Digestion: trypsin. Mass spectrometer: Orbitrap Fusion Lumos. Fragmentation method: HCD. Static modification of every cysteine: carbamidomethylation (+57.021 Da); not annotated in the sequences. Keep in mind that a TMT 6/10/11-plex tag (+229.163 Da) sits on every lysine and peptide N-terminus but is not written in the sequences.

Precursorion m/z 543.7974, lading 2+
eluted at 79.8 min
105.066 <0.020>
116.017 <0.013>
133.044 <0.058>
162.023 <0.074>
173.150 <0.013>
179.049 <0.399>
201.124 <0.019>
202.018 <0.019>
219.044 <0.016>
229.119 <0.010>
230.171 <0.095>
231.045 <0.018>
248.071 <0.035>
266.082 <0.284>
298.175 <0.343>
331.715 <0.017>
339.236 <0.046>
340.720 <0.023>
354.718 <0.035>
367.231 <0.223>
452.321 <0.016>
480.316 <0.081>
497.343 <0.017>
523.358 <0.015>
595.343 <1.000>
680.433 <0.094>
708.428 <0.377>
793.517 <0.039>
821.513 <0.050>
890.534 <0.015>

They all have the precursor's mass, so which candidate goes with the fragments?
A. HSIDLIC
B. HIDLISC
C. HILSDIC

B, which is HIDLISC. Matched b and y fragment ions: 2 for A, 8 for B and 5 for C.

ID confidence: 0.99
Annotated peaks:
* 179.049 = y1
* 266.082 = y2
* 367.231 = b1
* 480.316 = b2
* 595.343 = b3
* 708.428 = b4
* 354.718 = b4 2+
* 821.513 = b5
* 248.071 = y2-H2O
* 890.534 = b6-H2O
* 339.236 = a1
* 452.321 = a2
* 680.433 = a4
* 793.517 = a5
* 201.124 = internal IS
* 229.119 = internal ID
* 133.044 = imm(C(cam))
* 230.171 = cleaved tag